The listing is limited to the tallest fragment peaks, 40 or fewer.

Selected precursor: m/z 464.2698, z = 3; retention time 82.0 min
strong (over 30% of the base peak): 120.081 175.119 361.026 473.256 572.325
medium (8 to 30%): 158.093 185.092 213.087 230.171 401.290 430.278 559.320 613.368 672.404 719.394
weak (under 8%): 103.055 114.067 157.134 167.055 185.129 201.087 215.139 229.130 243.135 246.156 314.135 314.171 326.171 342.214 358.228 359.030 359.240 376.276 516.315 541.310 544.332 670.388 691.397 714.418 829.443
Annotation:
120.081: immonium F
157.134: internal-AL-CO
158.093: y1-NH3
175.119: y1
185.129: internal-AL
201.087: internal-EA
215.139: internal-LE-CO
229.130: y2-NH3
230.171: intact tag
243.135: internal-LE
246.156: y2
314.171: internal-LEA
342.214: y3-NH3
358.228: b2
359.240: y3
430.278: y4
473.256: b3
541.310: y5-H2O
544.332: a4
559.320: y5
572.325: b4
672.404: y6
691.397: a5
719.394: b5
First choice: [TMT6plex]-GADVFLEALAR (prob. 0.99)
Formula: C60[13C]4H104N15[15N]O18
Monoisotopic mass: 1389.7819 Da
Explained intensity: 74%
Bonds covered: 9 of 10
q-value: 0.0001

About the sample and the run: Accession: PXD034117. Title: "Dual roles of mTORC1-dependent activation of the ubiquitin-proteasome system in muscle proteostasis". Taxon: Mus musculus. Digestion protease: trypsin. Mass spectrometer: Q Exactive HF.